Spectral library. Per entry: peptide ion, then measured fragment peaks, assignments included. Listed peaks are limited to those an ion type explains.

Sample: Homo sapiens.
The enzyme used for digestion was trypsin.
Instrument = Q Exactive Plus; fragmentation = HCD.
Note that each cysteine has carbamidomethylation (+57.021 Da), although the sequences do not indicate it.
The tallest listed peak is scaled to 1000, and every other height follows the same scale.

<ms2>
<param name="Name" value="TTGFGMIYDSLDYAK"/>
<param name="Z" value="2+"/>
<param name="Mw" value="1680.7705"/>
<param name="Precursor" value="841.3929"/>
<mass_to_charge>120.081 129.102 130.086 136.076 147.112 175.107 185.092 201.123 203.102 217.137 229.118 242.113 245.131 260.124 262.119 381.213 496.237 696.358 811.382 974.446 1087.538 1275.605 1479.665</mass_to_charge>
<height>1000 297 296 293 91 259 272 283 320 344 230 397 275 102 185 191 205 292 177 630 430 398 159</height>
<assignment>"imm F" "y1-H2O+" "y1-NH3+" "imm Y" "y1+" "a2+" "b2-H2O+" "y2-NH3+" "b2+" "int. MI-CO" "int. LD" "b3-H2O+" "int. MI" "b3+" "int. GFG" "y3+" "y4+" "y6+" "y7+" "y8+" "y9+" "y11+" "y13+"</assignment>
</ms2>
Confidence in the match: 0.99

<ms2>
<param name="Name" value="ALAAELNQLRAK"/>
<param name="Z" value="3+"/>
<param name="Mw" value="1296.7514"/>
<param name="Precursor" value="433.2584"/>
<mass_to_charge>102.055 115.087 129.102 130.087 143.081 147.113 157.133 173.092 185.129 201.087 272.124 365.222 421.763 477.281 486.284 487.337 521.804 557.323 615.395 712.405 729.437 842.520 971.564</mass_to_charge>
<height>126 241 182 112 309 228 1000 83 302 94 199 74 176 131 157 85 321 577 115 66 370 223 118</height>
<assignment>"imm E" "int. AA-CO" "y1-H2O+" "y1-NH3+" "int. AA" "y1+" "a2+" "int. AE-CO" "b2+" "int. AE" "int. AAE" "y6++" "y7++" "y8-H2O++" "y8++" "y4+" "y9++" "y10++" "y5+" "y6-NH3+" "y6+" "y7+" "y8+"</assignment>
</ms2>
Confidence in the match: 0.99

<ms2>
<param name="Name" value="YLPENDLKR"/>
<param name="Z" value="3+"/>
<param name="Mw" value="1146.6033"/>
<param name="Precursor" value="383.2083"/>
<mass_to_charge>136.076 175.119 249.160 416.296 436.235 645.367 774.410</mass_to_charge>
<height>1000 302 455 86 283 170 166</height>
<assignment>"imm Y" "y1+" "a2+" "y3+" "y7++" "y5+" "y6+"</assignment>
</ms2>
Confidence in the match: 0.99